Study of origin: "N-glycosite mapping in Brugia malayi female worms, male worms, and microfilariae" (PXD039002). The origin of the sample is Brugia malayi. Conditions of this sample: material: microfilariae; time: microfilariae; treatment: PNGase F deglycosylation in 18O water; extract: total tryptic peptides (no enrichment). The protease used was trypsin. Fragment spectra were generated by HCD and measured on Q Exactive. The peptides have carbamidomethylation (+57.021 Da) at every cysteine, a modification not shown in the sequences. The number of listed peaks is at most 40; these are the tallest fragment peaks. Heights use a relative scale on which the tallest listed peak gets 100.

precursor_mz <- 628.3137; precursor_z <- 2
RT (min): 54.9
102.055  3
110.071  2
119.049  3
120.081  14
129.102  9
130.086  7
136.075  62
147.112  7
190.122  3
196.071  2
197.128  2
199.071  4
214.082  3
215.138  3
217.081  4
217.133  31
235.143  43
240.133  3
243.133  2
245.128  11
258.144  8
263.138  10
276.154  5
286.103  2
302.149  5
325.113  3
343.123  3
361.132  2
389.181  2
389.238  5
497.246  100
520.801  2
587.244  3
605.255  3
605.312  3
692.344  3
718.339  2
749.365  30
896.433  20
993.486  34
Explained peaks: 147.112 [y1 +K]; 276.154 [y2 +E]; 389.238 [y3 +I]; 605.312 [y5 +SE]; 692.344 [y6 +S]; 749.365 [y7 +G]; 896.433 [y8 +F]; 993.486 [y9 +P]; 497.246 [y9 2+]; 263.138 [b2 +YV]; 129.102 [y1-H2O]; 130.086 [y1-NH3]; 258.144 [y2-H2O]; 245.128 [b2-H2O]; 235.143 [a2]; 197.128 [int. VP]; 199.071 [int. SE-H2O]; 215.138 [int. EI-CO]; 217.081 [int. SE]; 243.133 [int. EI]; 302.149 [int. PFG]; 361.132 [int. GSSE]; 389.181 [int. PFGS]; 605.255 [int. PFGSSE]; 102.055 [E immonium]; 120.081 [F immonium]; 136.075 [Y immonium]
Likeliest peptide: YVPFGSSEIEK (confidence 99%)
PTMs: none; Mass error: -0.3 ppm; Precursor neutral mass: 1254.613 Da; Order not fixed by the main ion series: Y1-V2, S7-E8